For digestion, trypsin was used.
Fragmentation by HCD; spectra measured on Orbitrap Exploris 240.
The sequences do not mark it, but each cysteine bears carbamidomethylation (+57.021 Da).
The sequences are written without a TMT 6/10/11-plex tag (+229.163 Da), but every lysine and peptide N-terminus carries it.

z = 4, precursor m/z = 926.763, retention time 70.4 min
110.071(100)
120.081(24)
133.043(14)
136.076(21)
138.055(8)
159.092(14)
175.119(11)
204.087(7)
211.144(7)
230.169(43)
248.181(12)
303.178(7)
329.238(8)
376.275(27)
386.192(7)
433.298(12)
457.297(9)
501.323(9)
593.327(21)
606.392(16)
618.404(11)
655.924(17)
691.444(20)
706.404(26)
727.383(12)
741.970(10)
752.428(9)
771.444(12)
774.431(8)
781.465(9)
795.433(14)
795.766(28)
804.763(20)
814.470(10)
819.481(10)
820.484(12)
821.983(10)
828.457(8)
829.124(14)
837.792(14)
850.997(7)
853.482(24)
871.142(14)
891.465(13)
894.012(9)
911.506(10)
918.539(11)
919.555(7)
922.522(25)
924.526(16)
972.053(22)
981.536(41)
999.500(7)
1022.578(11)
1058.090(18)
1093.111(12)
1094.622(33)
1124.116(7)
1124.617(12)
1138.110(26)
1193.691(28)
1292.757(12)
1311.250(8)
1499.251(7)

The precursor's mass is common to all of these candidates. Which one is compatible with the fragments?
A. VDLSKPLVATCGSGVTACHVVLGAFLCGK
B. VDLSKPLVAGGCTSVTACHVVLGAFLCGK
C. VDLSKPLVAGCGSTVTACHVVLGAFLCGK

Best fit: A
Matching b and y ions: 26 for A, 23 for B and 23 for C.

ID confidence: 0.99
Peak labels: 110.071 (Imm-H); 120.081 (Imm-F); 133.043 (Imm-C(cam)); 211.144 (PL internal); 230.169 (cleaved tag); 329.238 (b1); 376.275 (y1); 433.298 (y2); 501.323 (b5++); 593.327 (y3); 606.392 (b7++); 655.924 (b8++); 691.444 (b9++); 706.404 (y4); 741.970 (b10++); 795.433 (y12++); 804.763 (b19+++); 821.983 (b11++); 837.792 (b20+++); 853.482 (y5); 894.012 (b13++); 922.522 (b14++); 924.526 (y6); 972.053 (b15++); 981.536 (y7); 1022.578 (b16++); 1058.090 (b17++); 1094.622 (y8); 1138.110 (b18++); 1193.691 (y9); 1292.757 (y10)